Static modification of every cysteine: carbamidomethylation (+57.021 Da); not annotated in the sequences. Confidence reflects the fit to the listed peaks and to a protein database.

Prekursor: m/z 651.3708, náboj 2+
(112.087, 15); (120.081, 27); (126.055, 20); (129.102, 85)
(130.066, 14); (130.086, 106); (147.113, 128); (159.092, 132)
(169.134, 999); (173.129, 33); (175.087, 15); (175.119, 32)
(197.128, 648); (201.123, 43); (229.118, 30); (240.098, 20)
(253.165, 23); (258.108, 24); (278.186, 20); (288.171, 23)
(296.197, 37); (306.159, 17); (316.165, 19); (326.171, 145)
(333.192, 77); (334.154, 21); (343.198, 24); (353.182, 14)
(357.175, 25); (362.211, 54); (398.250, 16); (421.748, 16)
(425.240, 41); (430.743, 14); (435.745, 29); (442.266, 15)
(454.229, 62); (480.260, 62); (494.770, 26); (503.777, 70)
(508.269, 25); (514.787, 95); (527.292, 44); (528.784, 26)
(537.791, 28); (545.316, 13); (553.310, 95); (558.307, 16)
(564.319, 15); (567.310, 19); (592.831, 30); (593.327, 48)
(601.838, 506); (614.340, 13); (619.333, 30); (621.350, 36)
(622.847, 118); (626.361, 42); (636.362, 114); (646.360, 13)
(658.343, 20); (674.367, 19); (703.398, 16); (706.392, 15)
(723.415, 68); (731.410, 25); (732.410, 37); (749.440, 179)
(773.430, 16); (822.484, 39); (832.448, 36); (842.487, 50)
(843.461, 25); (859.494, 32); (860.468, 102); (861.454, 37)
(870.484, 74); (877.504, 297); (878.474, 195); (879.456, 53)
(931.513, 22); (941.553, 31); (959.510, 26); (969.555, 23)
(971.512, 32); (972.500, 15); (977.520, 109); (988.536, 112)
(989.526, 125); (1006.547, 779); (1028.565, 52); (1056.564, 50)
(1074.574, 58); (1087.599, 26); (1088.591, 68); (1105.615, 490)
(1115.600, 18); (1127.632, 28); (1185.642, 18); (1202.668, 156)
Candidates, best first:
- VPVEQLRFWK: very strong
PTMs: none | Calculated mass: 1300.7292 Da | Mass error: -1.6 ppm | Order taken from the database: none
Marked peaks: 112.087: imm. R-NH3 | 120.081: imm. F | 129.102: y1-H2O | 130.086: y1-NH3 | 147.113: y1 | 159.092: imm. W | 169.134: a2 | 197.128: b2 | 201.123: int(VE-CO) | 229.118: int(VE) | 240.098: int(EQ-H2O) | 258.108: int(EQ) | 278.186: b3-H2O | 296.197: b3 | 306.159: int(FW-CO) | 316.165: y2-NH3 | 326.171: int(PVE) | 333.192: y2 | 334.154: int(FW) | 357.175: int(VEQ) | 398.250: int(QLR) | 425.240: b4 | 430.743: y6-NH3^2 | 454.229: int(PVEQ) | 480.260: y3 | 494.770: y7-H2O^2 | 503.777: y7^2 | 527.292: int(EQLR) | 545.316: int(QLRF) | 553.310: y8^2 | 567.310: int(PVEQL) | 592.831: y9-H2O^2 | 593.327: y9-NH3^2 | 601.838: y9^2 | 619.333: y4-NH3 | 636.362: y4 | 723.415: int(PVEQLR) | 749.440: y5 | 822.484: b7 | 877.504: y6 | 941.553: a8 | 969.555: b8 | 988.536: y7-H2O | 989.526: y7-NH3 | 1006.547: y7 | 1087.599: y8-H2O | 1088.591: y8-NH3 | 1105.615: y8 | 1185.642: y9-NH3 | 1202.668: y9

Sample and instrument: Sample conditions: run type: standard. Precursor fragmentation: HCD. Sample: chemically synthesised peptides.